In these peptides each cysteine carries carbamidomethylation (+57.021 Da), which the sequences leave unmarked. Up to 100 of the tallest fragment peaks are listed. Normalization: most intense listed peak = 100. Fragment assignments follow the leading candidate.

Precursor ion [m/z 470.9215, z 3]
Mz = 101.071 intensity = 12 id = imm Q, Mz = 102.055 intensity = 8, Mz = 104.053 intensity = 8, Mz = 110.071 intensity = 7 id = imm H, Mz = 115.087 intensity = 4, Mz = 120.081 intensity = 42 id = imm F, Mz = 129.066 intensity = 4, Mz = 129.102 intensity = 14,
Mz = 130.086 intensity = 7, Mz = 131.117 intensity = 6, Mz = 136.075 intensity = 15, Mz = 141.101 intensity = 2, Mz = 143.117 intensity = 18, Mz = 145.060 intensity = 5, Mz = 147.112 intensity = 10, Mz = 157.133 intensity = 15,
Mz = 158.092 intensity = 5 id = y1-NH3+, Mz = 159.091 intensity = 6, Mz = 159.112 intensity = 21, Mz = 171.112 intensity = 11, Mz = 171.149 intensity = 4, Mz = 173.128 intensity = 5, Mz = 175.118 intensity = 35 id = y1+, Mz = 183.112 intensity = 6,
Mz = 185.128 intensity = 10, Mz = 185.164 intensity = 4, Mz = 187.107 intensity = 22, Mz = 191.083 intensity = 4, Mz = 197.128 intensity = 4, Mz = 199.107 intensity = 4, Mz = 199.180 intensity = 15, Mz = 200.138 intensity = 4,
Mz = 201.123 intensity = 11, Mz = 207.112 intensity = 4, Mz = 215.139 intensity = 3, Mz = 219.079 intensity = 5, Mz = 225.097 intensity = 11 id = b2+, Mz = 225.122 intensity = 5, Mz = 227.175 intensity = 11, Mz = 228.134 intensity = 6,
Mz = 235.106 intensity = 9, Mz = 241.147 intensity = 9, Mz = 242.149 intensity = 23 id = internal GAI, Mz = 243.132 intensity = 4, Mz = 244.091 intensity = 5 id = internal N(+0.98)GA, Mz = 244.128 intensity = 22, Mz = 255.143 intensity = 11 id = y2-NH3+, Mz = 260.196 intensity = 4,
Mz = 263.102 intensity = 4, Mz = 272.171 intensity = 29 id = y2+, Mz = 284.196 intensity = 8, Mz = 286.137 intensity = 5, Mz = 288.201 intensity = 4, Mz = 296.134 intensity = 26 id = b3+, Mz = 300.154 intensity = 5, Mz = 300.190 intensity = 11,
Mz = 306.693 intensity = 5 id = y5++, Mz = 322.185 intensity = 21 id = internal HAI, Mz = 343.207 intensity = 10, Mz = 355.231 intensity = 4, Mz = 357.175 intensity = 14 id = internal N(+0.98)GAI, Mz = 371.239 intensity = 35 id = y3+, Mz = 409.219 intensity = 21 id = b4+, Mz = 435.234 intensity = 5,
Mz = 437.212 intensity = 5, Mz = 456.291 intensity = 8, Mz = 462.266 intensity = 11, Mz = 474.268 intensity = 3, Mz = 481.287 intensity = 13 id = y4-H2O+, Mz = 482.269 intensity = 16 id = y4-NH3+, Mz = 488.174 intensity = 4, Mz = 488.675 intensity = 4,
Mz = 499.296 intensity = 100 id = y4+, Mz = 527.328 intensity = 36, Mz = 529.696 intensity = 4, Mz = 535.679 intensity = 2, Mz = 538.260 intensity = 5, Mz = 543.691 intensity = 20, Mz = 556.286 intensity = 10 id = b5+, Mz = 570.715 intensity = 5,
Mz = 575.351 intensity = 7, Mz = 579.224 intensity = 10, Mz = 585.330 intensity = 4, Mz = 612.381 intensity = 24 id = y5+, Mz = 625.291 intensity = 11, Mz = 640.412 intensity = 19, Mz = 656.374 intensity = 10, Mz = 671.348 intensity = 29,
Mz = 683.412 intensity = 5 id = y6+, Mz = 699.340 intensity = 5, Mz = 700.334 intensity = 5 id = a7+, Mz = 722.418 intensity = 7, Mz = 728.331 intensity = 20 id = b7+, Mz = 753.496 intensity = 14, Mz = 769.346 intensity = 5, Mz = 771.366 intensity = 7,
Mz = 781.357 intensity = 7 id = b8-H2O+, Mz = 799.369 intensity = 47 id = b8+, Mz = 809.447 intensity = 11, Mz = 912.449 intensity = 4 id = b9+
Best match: SHAIFN(+0.98)GAIQVPR - 98%
Elemental formula: C63H99N19O18 | Calculated mass: 1409.7415 Da | Precursor error: +0.8 ppm | Intensity explained: 47% | Neutral mass: 1409.743 Da

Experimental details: Sample details: organism: Synechococcus; treatment: cyanophage infection. Cleavage enzyme: trypsin. Which instrument and fragmentation? Q Exactive and HCD.